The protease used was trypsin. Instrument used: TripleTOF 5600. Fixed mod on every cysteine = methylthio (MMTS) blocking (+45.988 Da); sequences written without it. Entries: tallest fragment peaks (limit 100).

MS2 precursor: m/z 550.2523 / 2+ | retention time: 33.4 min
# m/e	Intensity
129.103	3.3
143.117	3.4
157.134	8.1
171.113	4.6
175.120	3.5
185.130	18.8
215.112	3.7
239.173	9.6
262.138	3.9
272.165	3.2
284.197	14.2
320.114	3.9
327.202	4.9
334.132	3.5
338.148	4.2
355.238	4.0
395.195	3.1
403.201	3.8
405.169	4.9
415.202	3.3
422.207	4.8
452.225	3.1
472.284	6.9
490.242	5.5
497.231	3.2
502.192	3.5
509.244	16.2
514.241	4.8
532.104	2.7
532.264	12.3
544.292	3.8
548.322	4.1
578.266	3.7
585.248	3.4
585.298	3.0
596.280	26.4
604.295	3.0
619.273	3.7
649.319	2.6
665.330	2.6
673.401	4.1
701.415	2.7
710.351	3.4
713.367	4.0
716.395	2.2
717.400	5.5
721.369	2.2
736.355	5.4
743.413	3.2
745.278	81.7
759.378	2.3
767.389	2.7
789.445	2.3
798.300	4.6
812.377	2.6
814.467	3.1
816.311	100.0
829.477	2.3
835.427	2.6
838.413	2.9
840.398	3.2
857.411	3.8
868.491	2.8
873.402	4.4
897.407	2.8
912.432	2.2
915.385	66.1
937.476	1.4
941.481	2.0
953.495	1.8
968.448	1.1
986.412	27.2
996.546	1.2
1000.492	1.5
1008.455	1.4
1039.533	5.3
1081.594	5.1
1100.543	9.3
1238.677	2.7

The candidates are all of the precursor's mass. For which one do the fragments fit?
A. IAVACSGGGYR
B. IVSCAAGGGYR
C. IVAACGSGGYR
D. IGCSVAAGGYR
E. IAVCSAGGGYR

A

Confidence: almost certain, 98%
Annotated peaks: 143.117 (internal AV-CO); 157.134 (a2); 171.113 (internal AV); 175.120 (y1); 185.130 (b2); 284.197 (b3); 355.238 (b4); 452.225 (y4); 509.244 (y5); 578.266 (y6-H2O); 596.280 (y6); 745.278 (y7); 798.300 (y8-H2O); 816.311 (y8); 915.385 (y9); 986.412 (y10)